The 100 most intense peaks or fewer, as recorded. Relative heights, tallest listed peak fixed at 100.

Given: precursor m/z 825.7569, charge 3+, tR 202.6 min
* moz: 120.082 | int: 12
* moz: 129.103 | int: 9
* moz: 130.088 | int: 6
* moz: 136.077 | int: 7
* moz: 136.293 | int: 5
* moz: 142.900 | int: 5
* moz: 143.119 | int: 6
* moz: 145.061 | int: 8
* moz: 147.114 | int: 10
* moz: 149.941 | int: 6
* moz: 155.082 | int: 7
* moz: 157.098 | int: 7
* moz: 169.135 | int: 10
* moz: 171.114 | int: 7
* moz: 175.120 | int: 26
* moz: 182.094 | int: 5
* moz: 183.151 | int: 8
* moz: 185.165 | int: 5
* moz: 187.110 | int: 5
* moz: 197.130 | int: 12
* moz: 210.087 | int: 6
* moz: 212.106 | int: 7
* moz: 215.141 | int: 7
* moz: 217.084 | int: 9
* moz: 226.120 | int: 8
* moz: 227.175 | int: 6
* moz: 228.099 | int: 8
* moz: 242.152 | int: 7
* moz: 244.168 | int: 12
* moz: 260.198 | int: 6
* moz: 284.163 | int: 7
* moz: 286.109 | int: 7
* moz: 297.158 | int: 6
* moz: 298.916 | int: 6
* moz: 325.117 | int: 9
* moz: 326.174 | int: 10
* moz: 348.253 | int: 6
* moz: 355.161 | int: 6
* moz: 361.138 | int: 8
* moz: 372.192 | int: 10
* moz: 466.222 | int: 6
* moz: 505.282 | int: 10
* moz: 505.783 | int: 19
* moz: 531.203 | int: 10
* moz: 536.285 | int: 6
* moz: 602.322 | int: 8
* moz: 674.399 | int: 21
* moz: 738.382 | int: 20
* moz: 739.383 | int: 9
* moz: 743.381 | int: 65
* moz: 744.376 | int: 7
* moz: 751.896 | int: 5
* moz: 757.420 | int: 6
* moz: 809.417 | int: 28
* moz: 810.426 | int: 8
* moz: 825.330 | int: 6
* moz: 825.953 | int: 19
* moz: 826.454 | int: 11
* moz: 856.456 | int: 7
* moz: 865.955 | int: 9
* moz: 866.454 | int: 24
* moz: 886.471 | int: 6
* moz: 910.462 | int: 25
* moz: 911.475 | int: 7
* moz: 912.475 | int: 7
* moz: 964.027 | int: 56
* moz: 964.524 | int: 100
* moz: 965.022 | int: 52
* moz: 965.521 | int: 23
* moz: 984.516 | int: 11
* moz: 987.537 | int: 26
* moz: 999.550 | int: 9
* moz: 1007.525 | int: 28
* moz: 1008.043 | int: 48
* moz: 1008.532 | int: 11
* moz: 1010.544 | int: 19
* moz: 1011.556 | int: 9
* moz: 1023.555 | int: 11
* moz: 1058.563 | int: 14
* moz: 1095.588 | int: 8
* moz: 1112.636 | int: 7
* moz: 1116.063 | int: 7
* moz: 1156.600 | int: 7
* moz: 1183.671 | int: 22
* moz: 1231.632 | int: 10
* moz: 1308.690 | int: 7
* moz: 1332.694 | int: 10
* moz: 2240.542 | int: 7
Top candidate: GSTDTSPVIDAVTHALTATTPYTR (high, 99%)
Modified residues: none | Chemical formula: C106H171N29O39 | Theoretical neutral mass: 2474.2289 Da | Mass error: +8.1 ppm | Share of listed intensity explained: 46% | Backbone bonds with an ion: 14 of 23 | Protein: D-beta-hydroxybutyrate dehydrogenase, mitochondrial (BDH1, Q02338) | Species: Homo sapiens | Neutral mass: 2474.249 Da
Assigned peaks:
Imm-Y 136.077
b_2+ 145.061
y_1+ 175.120
b_3-H2O+ 228.099
SPV internal 284.163
b_4+ 361.138
b_6-H2O+ 531.203
y_4+ 536.285
y_6+ 738.382
y_6+ 13C 739.383
y_14-NH3++ 743.381
y_14++ 751.896
y_7+ 809.417
y_7+ 13C 810.426
y_16++ 865.955
y_8+ 910.462
y_18++ 964.027
y_18++ 13C 964.524
y_18++ 13C2 965.022
y_18++ 13C3 965.521
y_19++ 1007.525
y_9+ 1023.555
y_11+ 1231.632
y_12+ 1332.694

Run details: Taxonomy: Homo sapiens. Sample conditions: method: Q Exactive, LC-MS/MS. The fragmentation method was HCD.